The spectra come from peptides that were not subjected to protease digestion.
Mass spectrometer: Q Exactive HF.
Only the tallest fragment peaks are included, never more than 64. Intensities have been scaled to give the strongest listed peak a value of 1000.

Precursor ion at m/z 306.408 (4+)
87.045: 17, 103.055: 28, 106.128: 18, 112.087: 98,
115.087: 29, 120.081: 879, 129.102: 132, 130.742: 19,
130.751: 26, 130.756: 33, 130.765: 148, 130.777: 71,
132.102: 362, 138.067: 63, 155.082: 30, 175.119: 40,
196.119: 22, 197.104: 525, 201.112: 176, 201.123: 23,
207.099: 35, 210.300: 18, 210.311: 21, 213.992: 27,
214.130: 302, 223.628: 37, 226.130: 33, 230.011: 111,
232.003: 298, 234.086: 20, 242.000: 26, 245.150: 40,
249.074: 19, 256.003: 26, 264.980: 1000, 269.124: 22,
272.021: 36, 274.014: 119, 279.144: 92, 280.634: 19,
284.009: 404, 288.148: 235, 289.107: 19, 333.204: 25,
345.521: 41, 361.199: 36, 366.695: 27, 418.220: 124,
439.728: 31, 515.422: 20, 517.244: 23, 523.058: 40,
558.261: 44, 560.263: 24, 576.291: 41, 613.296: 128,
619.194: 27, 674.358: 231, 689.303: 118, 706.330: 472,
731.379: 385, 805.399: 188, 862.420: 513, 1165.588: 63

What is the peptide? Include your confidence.
GRFGVERDRM
Confidence in the match: 99%

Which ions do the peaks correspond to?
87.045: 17 ?, 103.055: 28 ?, 106.128: 18 ?, 112.087: 98 immonium R-NH3,
115.087: 29 ?, 120.081: 879 immonium F, 129.102: 132 ?, 130.742: 19 ?,
130.751: 26 ?, 130.756: 33 ?, 130.765: 148 ?, 130.777: 71 ?,
132.102: 362 ?, 138.067: 63 ?, 155.082: 30 ?, 175.119: 40 ?,
196.119: 22 b2-H2O, 197.104: 525 b2-NH3, 201.112: 176 ?, 201.123: 23 ?,
207.099: 35 ?, 210.300: 18 ?, 210.311: 21 ?, 213.992: 27 ?,
214.130: 302 b2, 223.628: 37 ?, 226.130: 33 ?, 230.011: 111 ?,
232.003: 298 ?, 234.086: 20 ?, 242.000: 26 ?, 245.150: 40 ?,
249.074: 19 ?, 256.003: 26 ?, 264.980: 1000 ?, 269.124: 22 ?,
272.021: 36 ?, 274.014: 119 ?, 279.144: 92 ?, 280.634: 19 y4-NH3^2,
284.009: 404 ?, 288.148: 235 y7^3, 289.107: 19 ?, 333.204: 25 a3,
345.521: 41 ?, 361.199: 36 b3, 366.695: 27 ?, 418.220: 124 b4,
439.728: 31 ?, 515.422: 20 ?, 517.244: 23 ?, 523.058: 40 ?,
558.261: 44 ?, 560.263: 24 y4-NH3, 576.291: 41 ?, 613.296: 128 ?,
619.194: 27 ?, 674.358: 231 ?, 689.303: 118 y5-NH3, 706.330: 472 y5,
731.379: 385 ?, 805.399: 188 y6, 862.420: 513 y7, 1165.588: 63 y9

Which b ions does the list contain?
b2, b3 and b4.

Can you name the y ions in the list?
y5, y6, y7 and y9.